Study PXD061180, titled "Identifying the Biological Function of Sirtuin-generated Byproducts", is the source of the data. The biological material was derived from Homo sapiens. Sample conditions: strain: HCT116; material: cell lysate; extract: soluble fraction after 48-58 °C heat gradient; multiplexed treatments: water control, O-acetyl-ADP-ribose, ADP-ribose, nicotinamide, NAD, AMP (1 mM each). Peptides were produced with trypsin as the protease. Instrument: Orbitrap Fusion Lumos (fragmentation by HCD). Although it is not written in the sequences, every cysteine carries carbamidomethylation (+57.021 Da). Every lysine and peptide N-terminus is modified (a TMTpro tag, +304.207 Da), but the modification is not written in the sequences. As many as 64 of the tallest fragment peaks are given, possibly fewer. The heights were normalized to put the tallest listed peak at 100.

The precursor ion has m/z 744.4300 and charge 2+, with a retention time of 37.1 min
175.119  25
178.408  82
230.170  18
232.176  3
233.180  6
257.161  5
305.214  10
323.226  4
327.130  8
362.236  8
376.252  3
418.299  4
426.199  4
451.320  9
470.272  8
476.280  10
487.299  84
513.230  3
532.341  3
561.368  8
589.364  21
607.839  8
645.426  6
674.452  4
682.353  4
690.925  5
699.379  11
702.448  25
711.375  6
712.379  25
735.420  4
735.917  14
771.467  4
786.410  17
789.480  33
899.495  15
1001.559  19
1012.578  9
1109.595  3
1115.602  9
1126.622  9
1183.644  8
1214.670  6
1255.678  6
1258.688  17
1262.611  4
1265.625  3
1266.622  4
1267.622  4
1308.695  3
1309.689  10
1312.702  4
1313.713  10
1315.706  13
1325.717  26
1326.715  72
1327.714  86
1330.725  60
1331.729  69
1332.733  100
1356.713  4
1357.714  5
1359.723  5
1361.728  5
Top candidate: GNLLSPDNVVR
Probability: 0.99
Modifications: only the fixed ones; Monoisotopic mass: 1486.8428 Da; Matched intensity: 35%; Cleavages seen: 9 of 10; Source protein: Importin-5 (IPO5, O00410); Residues: 16-26; Observed mass: 1486.845 Da; Peptide ends: one end was not made by the enzyme; Residues the ladder does not order: P6-D7
Annotation:
175.119  25 <y1>
178.408  82 <none>
230.170  18 <none>
232.176  3 <none>
233.180  6 <none>
257.161  5 <y2-NH3>
305.214  10 <intact tag>
323.226  4 <none>
327.130  8 <internal PDN>
362.236  8 <b1>
376.252  3 <none>
418.299  4 <none>
426.199  4 <internal PDNV>
451.320  9 <none>
470.272  8 <y4-NH3>
476.280  10 <b2>
487.299  84 <y4>
513.230  3 <none>
532.341  3 <none>
561.368  8 <a3>
589.364  21 <b3>
607.839  8 <none>
645.426  6 <none>
674.452  4 <a4>
682.353  4 <y6-NH3>
690.925  5 <none>
699.379  11 <y6>
702.448  25 <b4>
711.375  6 <none>
712.379  25 <none>
735.420  4 <precursor-H2O++>
735.917  14 <precursor-NH3++>
771.467  4 <b5-H2O>
786.410  17 <y7>
789.480  33 <b5>
899.495  15 <y8>
1001.559  19 <b7>
1012.578  9 <y9>
1109.595  3 <y10-NH3>
1115.602  9 <b8>
1126.622  9 <y10>
1183.644  8 <none>
1214.670  6 <b9>
1255.678  6 <none>
1258.688  17 <none>
1262.611  4 <none>
1265.625  3 <none>
1266.622  4 <none>
1267.622  4 <none>
1308.695  3 <none>
1309.689  10 <none>
1312.702  4 <none>
1313.713  10 <none>
1315.706  13 <none>
1325.717  26 <none>
1326.715  72 <none>
1327.714  86 <none>
1330.725  60 <none>
1331.729  69 <none>
1332.733  100 <none>
1356.713  4 <none>
1357.714  5 <none>
1359.723  5 <none>
1361.728  5 <none>